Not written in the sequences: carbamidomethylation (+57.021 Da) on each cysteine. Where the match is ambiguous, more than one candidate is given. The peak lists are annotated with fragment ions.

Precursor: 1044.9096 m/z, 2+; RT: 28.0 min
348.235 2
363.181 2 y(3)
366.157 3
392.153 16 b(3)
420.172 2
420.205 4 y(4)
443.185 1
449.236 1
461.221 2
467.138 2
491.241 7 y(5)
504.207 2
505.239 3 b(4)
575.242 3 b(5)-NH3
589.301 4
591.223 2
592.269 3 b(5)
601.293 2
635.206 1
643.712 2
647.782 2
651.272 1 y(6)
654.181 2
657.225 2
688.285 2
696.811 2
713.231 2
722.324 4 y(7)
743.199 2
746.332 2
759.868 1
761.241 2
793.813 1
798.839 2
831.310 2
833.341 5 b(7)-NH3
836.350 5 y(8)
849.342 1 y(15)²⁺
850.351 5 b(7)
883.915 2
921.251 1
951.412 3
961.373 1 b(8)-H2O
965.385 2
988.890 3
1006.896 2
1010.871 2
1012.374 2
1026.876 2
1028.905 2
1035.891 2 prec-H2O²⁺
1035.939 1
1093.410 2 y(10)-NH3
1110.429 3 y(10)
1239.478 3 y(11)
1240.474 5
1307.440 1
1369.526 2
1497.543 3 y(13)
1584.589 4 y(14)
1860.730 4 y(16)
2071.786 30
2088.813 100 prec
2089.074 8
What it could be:
1) NNYLSEEECNNACAGSEK, high, 99%
Calculated monoisotopic mass: 2087.8160 Da
Error: -5.5 ppm
Bonds covered: 12 of 17
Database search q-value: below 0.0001
Order taken from the database: C9-N10, S16-K18

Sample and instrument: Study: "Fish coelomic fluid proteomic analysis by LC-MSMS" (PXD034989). Proteins were digested with trypsin. The data come from timsTOF Pro.